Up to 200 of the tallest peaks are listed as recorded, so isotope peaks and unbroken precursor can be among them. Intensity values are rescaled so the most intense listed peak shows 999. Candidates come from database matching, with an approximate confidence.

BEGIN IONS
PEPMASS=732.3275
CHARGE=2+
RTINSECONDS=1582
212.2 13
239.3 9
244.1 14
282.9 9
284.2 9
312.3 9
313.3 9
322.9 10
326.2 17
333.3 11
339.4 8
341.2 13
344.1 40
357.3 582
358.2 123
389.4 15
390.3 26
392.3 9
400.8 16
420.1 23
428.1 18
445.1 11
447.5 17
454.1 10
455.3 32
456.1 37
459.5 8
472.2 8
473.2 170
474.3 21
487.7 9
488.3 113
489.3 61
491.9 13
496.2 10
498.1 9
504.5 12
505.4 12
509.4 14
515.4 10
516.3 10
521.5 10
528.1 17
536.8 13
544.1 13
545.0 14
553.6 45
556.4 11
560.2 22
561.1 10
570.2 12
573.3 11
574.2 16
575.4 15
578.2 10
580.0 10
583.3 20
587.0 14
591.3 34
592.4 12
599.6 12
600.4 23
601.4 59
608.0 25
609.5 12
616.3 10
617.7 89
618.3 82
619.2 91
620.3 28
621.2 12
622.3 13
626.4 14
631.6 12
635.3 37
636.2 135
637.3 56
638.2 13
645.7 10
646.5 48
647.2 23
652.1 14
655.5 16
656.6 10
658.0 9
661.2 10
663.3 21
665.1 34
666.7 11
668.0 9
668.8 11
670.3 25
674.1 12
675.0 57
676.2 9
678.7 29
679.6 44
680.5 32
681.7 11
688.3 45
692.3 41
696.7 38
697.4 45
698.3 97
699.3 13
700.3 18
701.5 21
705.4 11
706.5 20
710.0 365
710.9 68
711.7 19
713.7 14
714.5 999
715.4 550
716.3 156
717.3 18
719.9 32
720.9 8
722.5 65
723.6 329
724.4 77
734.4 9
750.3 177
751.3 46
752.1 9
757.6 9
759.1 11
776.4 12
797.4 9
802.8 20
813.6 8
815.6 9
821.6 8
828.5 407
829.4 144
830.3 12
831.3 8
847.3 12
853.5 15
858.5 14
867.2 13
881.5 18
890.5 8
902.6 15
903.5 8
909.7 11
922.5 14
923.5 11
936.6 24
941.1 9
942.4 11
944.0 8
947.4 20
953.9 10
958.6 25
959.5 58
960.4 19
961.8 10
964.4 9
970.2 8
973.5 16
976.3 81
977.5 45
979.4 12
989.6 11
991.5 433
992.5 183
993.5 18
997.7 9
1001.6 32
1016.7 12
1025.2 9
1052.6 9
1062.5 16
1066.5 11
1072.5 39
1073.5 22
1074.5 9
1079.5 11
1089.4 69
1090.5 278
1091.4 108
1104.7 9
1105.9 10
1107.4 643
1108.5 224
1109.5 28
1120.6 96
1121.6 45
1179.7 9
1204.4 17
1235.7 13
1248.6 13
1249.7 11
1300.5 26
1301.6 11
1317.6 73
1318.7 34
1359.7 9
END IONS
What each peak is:
b(4): 344.1
y(3): 357.3
y(3) isotope: 358.2
b(5)-H2O: 455.3
b(5)-NH3: 456.1
b(5): 473.2
b(5) isotope: 474.3
y(4): 488.3
y(5)-NH3: 600.4
y(10)^2+: 617.7
b(6)-NH3: 619.2
b(6)-NH3 isotope: 620.3
b(6): 636.2
b(6) isotope: 637.3
y(11)^2+: 646.5
y(12)^2+: 675.0
y(6)-NH3: 697.4
y(6): 714.5
y(6) isotope: 715.4
parent-H2O^2+: 723.6
b(7): 750.3
b(7) isotope: 751.3
y(7): 828.5
y(7) isotope: 829.4
b(9): 976.3
b(9) isotope: 977.5
y(8): 991.5
y(8) isotope: 992.5
b(10)-H2O: 1089.4
b(10)-NH3: 1090.5
b(10)-NH3 isotope: 1091.4
b(10): 1107.4
b(10) isotope: 1108.5
y(9): 1120.6
y(9) isotope: 1121.6
b(12)-NH3: 1300.5
b(12)-NH3 isotope: 1301.6
b(12): 1317.6
b(12) isotope: 1318.7
Plausible peptides:
1) DGGNEYNPEMPLK	0.99
Mods: none | Molecular formula: C62H94N16O23S | Calculated monoisotopic mass: 1462.6398 Da | Matched intensity: 67% | Backbone bonds with an ion: 10 of 12 | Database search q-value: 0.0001 | Measured neutral mass: 1462.640 Da

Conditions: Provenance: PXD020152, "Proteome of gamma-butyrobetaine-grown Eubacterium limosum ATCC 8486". organism=Eubacterium limosum. Recorded for this sample: strain: ATCC 8486; genome: CP019962.1; material: cells; treatment: gamma-butyrobetaine as growth substrate; dose: 50 mM; medium: defined anaerobic low salt medium. The proteins had been digested by trypsin. Data were collected on Orbitrap Fusion. The fragment scans are low resolution (about ±0.5 m/z).